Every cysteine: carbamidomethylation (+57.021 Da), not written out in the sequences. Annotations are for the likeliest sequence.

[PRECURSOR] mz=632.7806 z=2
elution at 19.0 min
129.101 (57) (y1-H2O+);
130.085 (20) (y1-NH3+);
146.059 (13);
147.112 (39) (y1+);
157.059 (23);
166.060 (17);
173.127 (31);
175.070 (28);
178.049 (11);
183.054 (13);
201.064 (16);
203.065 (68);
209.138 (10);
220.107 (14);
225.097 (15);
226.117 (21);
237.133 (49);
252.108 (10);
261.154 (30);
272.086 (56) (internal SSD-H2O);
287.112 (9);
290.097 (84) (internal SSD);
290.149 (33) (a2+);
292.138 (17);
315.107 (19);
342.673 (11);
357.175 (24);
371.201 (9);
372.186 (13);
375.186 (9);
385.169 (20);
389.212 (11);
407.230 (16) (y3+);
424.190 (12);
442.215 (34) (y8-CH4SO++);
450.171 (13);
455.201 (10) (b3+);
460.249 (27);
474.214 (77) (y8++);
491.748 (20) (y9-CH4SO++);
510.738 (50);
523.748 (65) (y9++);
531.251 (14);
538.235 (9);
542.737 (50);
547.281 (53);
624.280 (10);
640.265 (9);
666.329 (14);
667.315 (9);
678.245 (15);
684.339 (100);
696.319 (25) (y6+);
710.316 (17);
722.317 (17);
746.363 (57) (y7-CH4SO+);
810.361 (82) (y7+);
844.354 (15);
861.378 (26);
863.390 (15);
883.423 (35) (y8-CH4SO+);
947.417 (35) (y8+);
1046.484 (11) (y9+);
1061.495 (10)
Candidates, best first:
1. W[Dioxidation]VHNSSDM[Oxidation]IK, 0.90
PTMs: dioxidation on W1 and oxidation on M8 | Elemental formula: C53H81N15O19S | Error: -6.9 ppm | Bond coverage: 6 of 9 | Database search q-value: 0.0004 | From protein: Cytochrome c, class I (Fjoh_1634, A5FJF1) | Residues: 94-103 | Species: Flavobacterium johnsoniae | Observed mass: 1263.547 Da | Order not fixed by the main ion series: S5-D7, M8-I9

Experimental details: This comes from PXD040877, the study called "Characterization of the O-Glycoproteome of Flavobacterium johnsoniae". Sample organism: Flavobacterium johnsoniae UW101. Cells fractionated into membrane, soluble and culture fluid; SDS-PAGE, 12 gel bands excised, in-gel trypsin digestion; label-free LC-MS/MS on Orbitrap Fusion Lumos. Sample details: strain: UW101; material: soluble fraction; extract: SDS-PAGE gel bands, trypsin digest. Proteolysis: trypsin. Instrument for these spectra: Orbitrap Fusion Lumos.